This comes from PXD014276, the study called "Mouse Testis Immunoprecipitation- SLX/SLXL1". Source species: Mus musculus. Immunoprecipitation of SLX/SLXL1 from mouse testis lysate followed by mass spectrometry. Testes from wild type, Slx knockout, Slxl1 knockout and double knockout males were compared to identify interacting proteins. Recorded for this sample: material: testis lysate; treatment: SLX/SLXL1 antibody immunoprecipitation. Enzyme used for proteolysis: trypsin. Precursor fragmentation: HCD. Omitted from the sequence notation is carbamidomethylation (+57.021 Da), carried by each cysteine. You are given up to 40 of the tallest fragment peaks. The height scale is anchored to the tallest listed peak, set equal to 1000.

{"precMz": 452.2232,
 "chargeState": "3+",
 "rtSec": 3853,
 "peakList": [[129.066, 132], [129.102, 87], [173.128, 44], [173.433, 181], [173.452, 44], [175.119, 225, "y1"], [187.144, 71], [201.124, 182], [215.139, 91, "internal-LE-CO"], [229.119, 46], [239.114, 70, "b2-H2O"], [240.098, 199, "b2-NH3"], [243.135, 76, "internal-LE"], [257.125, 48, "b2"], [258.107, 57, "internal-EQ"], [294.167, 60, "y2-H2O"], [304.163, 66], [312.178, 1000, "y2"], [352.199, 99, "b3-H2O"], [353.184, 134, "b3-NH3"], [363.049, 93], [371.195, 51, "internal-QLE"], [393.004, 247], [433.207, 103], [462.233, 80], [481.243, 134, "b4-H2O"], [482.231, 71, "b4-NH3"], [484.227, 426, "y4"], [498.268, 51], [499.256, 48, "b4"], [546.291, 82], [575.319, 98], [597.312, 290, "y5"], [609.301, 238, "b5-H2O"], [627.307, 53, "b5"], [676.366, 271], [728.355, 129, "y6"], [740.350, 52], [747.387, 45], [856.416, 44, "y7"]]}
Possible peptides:
1. QQLEQMLGDHR: near certain
Mods: none; Precursor error: +1.4 ppm; Bond coverage: 7 of 10; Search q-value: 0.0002; Taxon: Mus musculus; Measured neutral mass: 1353.648 Da; Order not fixed by the main ion series: L3-E4, G8-D9